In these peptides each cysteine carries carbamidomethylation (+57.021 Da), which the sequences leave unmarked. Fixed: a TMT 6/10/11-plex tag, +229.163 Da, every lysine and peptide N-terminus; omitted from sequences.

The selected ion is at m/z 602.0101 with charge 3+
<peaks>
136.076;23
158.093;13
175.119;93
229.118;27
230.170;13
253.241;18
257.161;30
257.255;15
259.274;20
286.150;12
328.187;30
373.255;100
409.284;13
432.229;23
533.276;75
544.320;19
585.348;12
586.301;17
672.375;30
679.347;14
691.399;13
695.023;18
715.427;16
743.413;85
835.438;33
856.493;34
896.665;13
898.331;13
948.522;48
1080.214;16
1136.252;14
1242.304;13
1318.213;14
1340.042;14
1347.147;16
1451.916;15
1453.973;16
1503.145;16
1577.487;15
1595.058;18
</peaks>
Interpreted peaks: {"y1 +R": 175.119, "y4 +LQQ": 544.320, "y5 +Q": 672.375, "y6 +Y": 835.438, "y7 +L": 948.522, "b2 +SD": 432.229, "b3 +T": 533.276, "b5 +PI": 743.413, "b6 +L": 856.493, "y1-NH3": 158.093, "y2-NH3": 286.150, "immonium Y": 136.076, "tag ion": 230.170}
Sequence: SDTPILLYQLQQR - 0.99
Mods: only the fixed ones
Chemical formula: C78[13C]4H135N20[15N]O24
Calculated mass: 1803.0093 Da
Mass error: -0.5 ppm
Source protein: Acyl-coenzyme A oxidase (MGAL_10B014494, A0A8B6F498)
Protein positions: 366-378
Species: Mytilus galloprovincialis
Observed mass: 1803.008 Da
Order not fixed by the main ion series: S1-D2, P4-I5, L10-Q12

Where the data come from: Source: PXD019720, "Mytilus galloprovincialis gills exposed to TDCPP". The sample originates from Mytilus galloprovincialis. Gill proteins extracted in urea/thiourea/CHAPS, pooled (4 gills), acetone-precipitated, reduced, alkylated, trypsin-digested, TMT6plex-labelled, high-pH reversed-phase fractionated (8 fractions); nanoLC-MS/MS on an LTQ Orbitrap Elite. The protein sample was treated with trypsin for digestion. Spectrometer: LTQ Orbitrap Elite.